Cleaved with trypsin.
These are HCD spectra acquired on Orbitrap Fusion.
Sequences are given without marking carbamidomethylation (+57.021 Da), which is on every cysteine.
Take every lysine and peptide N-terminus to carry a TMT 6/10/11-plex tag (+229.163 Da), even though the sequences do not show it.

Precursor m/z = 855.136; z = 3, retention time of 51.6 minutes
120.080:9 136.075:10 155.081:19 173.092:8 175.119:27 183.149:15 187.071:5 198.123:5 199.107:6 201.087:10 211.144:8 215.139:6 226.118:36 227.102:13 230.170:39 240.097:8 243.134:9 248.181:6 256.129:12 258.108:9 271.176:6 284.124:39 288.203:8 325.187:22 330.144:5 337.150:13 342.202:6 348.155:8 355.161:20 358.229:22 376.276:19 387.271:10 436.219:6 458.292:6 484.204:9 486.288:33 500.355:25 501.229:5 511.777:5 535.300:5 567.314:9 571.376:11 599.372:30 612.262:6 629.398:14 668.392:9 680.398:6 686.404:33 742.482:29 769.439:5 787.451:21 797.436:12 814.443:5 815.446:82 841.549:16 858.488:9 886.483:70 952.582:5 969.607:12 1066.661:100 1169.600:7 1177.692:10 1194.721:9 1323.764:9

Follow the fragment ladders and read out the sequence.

The precursor, m/z 855.136 with charge state 3+, has neutral mass 2562.386 Da.

Series: y; read from: C-terminus; start: water plus a proton (19.018):
y1 175.119: +156.101 = R
y2 288.203: +113.084 = L/I
y3 387.271: +99.068 = V
y4 500.355: +113.084 = L/I
y5 629.398: +129.043 = E
y6 742.482: +113.084 = L/I
y7 841.549: +99.067 = V
y8 969.607: +128.058 = Q
y9 1066.661: +97.054 = P
y10 1194.721: +128.060 = Q
y11 1323.764: +129.043 = E
Whole peptide (MH+) minus the last y ion: 1239.63 = residues left unassigned

The b ladder begins at 1.007 (a proton) and is read from the N-terminus:
b1 358.229: +357.222 = Q with the terminal +229.16
b2 486.288: +128.059 = Q
b3 599.372: +113.084 = L/I
b4 686.404: +87.032 = S
b5 815.446: +129.042 = E
b6 886.483: +71.037 = A
b? 1169.600: +283.117 = a gap consistent with P + W

b 1169.600 plus y 1323.764 differs from the neutral mass plus two protons by 71.04 = A

Result: QQLSEA[283.117 Da]AEQPQVLELVLR, incomplete where a mass is shown. Read L as L or I.

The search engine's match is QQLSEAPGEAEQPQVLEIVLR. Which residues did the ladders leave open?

283.117: PGE, 283.117 by calculation
The whole peptide comes to 2562.386 Da, against 2562.386 measured.

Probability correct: 99%
Peak assignments: 175.119 = y1 +R | 288.203 = y2 +L | 387.271 = y3 +V | 500.355 = y4 +I | 629.398 = y5 +E | 742.482 = y6 +L | 841.549 = y7 +V | 969.607 = y8 +Q | 1066.661 = y9 +P | 1194.721 = y10 +Q | 1323.764 = y11 +E | 358.229 = b1 +Q | 486.288 = b2 +Q | 599.372 = b3 +L | 686.404 = b4 +S | 815.446 = b5 +E | 886.483 = b6 +A | 1169.600 = b9 +PGE | 271.176 = y2-NH3 | 952.582 = y8-NH3 | 1177.692 = y10-NH3 | 668.392 = b4-H2O | 797.436 = b5-H2O | 458.292 = a2 | 571.376 = a3 | 787.451 = a5 | 858.488 = a6 | 155.081 = int PG | 173.092 = int EA-CO | 187.071 = int GE | 198.123 = int QP-CO | 201.087 = int EA | 215.139 = int LE-CO | 226.118 = int QP | 240.097 = int EQ-H2O | 243.134 = int LE | 258.108 = int EQ | 284.124 = int PGE | 325.187 = int PQV | 337.150 = int EQP-H2O | 342.202 = int VLE | 355.161 = int EQP | 484.204 = int PGEAE | 567.314 = int PQVLE | 612.262 = int PGEAEQ | 680.398 = int PQVLEI | 230.170 = whole tag